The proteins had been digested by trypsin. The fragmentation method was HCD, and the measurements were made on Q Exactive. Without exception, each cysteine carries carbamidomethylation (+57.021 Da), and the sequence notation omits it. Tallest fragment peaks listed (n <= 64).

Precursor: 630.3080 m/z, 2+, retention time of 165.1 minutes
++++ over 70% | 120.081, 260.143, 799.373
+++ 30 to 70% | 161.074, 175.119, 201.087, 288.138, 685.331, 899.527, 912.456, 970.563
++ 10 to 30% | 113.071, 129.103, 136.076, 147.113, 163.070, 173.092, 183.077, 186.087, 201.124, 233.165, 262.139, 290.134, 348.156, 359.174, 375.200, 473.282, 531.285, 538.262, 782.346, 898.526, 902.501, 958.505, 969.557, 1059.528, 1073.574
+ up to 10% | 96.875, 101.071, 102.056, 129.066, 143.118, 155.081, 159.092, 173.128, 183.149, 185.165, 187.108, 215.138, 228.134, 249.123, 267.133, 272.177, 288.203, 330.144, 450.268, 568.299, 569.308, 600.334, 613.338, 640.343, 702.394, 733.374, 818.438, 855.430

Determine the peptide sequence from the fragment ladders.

Since the precursor at m/z 630.3080 has charge 2+, its neutral mass is 1258.601 Da.

Reading from the C-terminal end, the y series starts at water plus a proton (19.018):
y1 175.119: +156.101 = R
y3 375.200: +200.081 = a gap, perhaps A + E
y4 538.262: +163.062 = Y
y5 685.331: +147.069 = F
y6 799.373: +114.042 = N
y7 912.456: +113.083 = L/I
y8 1059.528: +147.072 = F
Remaining mass between the last y ion and MH+: 200.08 = a gap, perhaps A + E

b series (read from the N-terminus; start 1.007, a proton):
b2 201.087: +200.080 = a gap, perhaps A + E
b3 348.156: +147.069 = F

So far the sequence reads <200.080>FLNFY<200.081>R, with masses in place of the unread parts. Each L may be isoleucine.

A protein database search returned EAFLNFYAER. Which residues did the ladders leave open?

EA weighs 200.080, for the gap of 200.080.
AE weighs 200.080, for the gap of 200.081.
The whole peptide comes to 1258.598 Da, against 1258.601 measured.

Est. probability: 0.99
Fragment annotation: 102.056 [a1], 120.081 [imm F], 136.076 [imm Y], 173.092 [a2], 175.119 [y1], 183.077 [b2-H2O], 201.087 [b2], 330.144 [b3-H2O], 348.156 [b3], 375.200 [y3], 538.262 [y4], 685.331 [y5], 782.346 [y6-NH3], 799.373 [y6], 912.456 [y7], 1059.528 [y8]